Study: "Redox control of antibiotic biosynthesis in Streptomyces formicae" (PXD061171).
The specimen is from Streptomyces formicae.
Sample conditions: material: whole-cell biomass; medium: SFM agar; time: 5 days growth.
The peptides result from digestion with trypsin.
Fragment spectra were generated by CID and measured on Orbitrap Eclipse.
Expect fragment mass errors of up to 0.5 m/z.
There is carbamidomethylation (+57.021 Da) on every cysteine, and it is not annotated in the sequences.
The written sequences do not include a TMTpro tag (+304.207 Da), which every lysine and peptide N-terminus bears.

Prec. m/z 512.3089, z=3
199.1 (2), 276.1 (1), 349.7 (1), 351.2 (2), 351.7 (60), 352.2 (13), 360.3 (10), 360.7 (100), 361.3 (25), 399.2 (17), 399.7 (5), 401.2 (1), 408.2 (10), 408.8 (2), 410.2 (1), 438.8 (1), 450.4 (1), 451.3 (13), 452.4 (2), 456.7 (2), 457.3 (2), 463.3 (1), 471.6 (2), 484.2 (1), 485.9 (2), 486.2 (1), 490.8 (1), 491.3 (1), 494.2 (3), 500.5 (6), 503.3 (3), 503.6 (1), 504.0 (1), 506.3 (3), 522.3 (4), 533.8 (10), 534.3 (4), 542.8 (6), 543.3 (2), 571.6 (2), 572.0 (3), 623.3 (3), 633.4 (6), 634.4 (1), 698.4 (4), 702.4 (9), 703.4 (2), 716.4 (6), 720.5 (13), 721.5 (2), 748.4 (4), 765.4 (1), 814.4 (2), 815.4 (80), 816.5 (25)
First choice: FYTVPTAK, probability 0.99
PTMs: only the fixed ones; Molecular formula: C61[13C]14H117N11[15N]4O18; Theoretical neutral mass: 1533.9052 Da; Error: -0.2 ppm; Explained intensity: 72%; Cleavages seen: 5 of 7; Residues the ladder does not order: F1-T3
Peak identities: y4-H2O(2+) 351.7 | y4(2+) 360.7 | b4-H2O(2+) 399.2 | b4(2+) 408.2 | y1 451.3 | b5(2+) 456.7 | y2 522.3 | y3 623.3 | b3-H2O 698.4 | y4-H2O 702.4 | y4-H2O M+1 703.4 | b3 716.4 | y4 720.5 | y4 M+1 721.5 | b4 815.4 | b4 M+1 816.5